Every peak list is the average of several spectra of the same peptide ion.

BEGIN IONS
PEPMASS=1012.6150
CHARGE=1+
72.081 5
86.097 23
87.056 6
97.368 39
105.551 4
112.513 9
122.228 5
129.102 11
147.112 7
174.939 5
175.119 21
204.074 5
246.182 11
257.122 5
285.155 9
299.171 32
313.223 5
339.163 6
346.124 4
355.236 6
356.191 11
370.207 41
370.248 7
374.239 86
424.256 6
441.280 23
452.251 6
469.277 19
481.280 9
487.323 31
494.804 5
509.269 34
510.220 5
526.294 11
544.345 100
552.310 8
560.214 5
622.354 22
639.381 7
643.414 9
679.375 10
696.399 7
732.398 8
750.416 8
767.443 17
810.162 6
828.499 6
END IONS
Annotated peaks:
mz,ion
147.112,y1
246.182,y2
374.239,y4
487.323,y5
544.345,y6
643.414,y7
828.499,y9
299.171,b3
370.207,b4
469.277,b5
526.294,b6
639.381,b7
696.399,b8
767.443,b9
129.102,y1-H2O
452.251,b5-NH3
509.269,b6-NH3
622.354,b7-NH3
679.375,b8-NH3
750.416,b9-NH3
441.280,a5
257.122,int. ANA
285.155,int. NAV
356.191,int. ANAV
72.081,Imm-V
86.097,Imm-L/I
87.056,Imm-N
Best match: LANAVGIGAVK [secure]
Mods: none; Theoretical neutral mass: 1011.6077 Da; Protein: Arginine--tRNA ligase (argS, P11875); Protein's organism: Escherichia coli; Order taken from the database: L1-A2

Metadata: Material from Escherichia coli was analysed. Frag. method: HCD.